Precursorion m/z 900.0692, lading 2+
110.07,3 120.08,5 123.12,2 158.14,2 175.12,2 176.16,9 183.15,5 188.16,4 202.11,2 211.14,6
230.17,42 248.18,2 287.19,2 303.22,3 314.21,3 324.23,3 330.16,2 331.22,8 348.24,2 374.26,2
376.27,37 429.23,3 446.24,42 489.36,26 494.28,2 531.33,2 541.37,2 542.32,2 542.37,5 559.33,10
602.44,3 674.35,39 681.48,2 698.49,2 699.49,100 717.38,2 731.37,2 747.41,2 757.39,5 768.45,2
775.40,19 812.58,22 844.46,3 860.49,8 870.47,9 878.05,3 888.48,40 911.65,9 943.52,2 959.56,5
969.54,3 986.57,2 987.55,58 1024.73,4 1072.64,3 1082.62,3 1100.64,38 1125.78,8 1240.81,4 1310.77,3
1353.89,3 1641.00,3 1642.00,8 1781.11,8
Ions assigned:
376.27: y1 +K(tmt)
489.36: y2 +L
602.44: y3 +I
699.49: y4 +P
812.58: y5 +I
911.65: y6 +V
1024.73: y7 +L
1125.78: y8 +T
1240.81: y9 +D
1353.89: y10 +I
331.22: b1 +(tmt)-T
446.24: b2 +D
559.33: b3 +I
674.35: b4 +D
775.40: b5 +T
888.48: b6 +L
987.55: b7 +V
1100.64: b8 +I
1310.77: b10 +PI
681.48: y4-H2O
757.39: b5-H2O
870.47: b6-H2O
969.54: b7-H2O
1082.62: b8-H2O
303.22: a1
531.33: a3
747.41: a5
860.49: a6
959.56: a7
1072.64: a8
183.15: internal IP-CO
211.14: internal IP
314.21: internal TLV
324.23: internal IPI
330.16: internal IDT
429.23: internal DTLV
230.17: cleaved tag
What it could be: {"(tmt)-TDIDTLVIPILK(tmt)": "very strong, 99%"}
Modifications: a TMT 6/10/11-plex tag on the N-terminus and a TMT 6/10/11-plex tag on K12
Formula: C78[13C]8H149N15[15N]2O23
Monoisotopic mass: 1798.1221 Da
Explained intensity: 88%
Backbone bonds with an ion: 11 of 11
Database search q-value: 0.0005
Residues whose order the peaks leave open: none

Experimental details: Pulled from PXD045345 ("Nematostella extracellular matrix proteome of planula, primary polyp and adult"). The sample material stems from Nematostella vectensis. The sample: material: decellularized mesoglea (extracellular matrix). Protease: trypsin. Data acquired on Q Exactive.